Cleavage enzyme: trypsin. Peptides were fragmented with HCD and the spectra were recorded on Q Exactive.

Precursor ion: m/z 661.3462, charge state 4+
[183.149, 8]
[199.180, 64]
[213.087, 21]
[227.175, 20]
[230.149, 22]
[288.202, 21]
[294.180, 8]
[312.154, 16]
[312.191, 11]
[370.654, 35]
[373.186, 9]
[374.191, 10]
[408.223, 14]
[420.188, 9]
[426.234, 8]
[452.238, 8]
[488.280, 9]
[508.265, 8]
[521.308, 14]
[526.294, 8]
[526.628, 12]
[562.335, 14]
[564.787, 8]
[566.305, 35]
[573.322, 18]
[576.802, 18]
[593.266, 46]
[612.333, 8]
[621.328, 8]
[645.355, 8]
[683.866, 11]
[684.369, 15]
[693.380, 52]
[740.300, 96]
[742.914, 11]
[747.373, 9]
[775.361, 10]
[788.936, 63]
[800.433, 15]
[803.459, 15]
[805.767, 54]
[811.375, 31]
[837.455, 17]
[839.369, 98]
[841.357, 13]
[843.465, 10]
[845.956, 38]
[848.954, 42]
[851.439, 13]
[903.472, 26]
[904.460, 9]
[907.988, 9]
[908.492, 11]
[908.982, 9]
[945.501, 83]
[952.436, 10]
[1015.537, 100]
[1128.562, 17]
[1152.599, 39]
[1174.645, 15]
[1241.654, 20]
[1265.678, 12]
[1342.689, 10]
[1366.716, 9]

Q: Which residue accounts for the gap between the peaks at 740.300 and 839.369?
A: For a gap of 99.069, the match is valine (V), with residue mass 99.068.

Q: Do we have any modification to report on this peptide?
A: Yes. On the peptide: oxidation on M6.

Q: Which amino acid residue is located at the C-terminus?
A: Residue: arginine (R).

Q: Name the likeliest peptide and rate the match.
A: RYESGM[+15.9949]VINPLTIHPDTTLAEIR (prob. 99%)

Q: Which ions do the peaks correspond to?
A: 213.087 is internal-PD | 288.202 is y2 | 294.180 is internal-PLT-H2O | 312.191 is internal-PLT | 370.654 is b6^2 | 420.188 is b7^2 | 426.234 is internal-NPLT | 488.280 is y4 | 526.294 is y14^3 | 526.628 is y14^3 isotope | 562.335 is internal-PLTIH | 576.802 is y10^2 | 593.266 is b5 | 683.866 is y12^2 | 684.369 is y12^2 isotope | 740.300 is b6 | 788.936 is y14^2 | 803.459 is y7 | 811.375 is a7 | 839.369 is b7 | 845.956 is y15^2 | 1015.537 is y9 | 1152.599 is y10 | 1265.678 is y11 | 1366.716 is y12
Looks chimeric with: LLTGERPEPTFLITKPFQPETVK [z=4] - 227.175 is b2 | 573.322 is y5 | 945.501 is y8 | 1174.645 is y10 | 1241.654 is b11